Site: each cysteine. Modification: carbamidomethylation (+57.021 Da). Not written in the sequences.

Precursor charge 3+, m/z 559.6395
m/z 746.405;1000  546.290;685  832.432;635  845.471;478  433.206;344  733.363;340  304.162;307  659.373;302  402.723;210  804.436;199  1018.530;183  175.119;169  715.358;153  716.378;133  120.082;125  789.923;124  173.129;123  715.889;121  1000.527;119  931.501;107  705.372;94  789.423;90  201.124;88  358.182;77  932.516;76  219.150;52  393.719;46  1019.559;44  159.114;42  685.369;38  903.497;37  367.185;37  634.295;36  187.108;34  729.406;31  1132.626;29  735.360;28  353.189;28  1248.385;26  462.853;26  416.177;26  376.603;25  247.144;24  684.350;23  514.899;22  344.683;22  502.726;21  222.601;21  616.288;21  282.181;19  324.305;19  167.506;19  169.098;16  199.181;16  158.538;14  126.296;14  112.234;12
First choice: VFDRQSVVSLLEER, probability 0.99
Modified residues: none
Formula: C73H121N21O24
Theoretical neutral mass: 1675.8893 Da
Matched intensity: 85%
Order not fixed by the main ion series: D3-S6
Matched peaks: immonium F (120.082); SV-CO internal (159.114); SV-H2O internal (169.098); SL-CO internal (173.129); y1 (175.119); SV internal (187.108); SL internal (201.124); a2 (219.150); b2 (247.144); y2 (304.162); b6-H2O 2+ (358.182); b6 2+ (367.185); y3-NH3 (416.177); y3 (433.206); y4 (546.290); y5 (659.373); a6 (705.372); b6-H2O (715.358); y12 2+ (715.889); b6 (733.363); y6 (746.405); y13 2+ (789.423); y13 2+ iso1 (789.923); a7 (804.436); b7 (832.432); y7 (845.471); b8 (931.501); b9-H2O (1000.527); b9 (1018.530)

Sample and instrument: Organism(s): Homo sapiens. For digestion, trypsin was used. MS/MS fragmentation: HCD.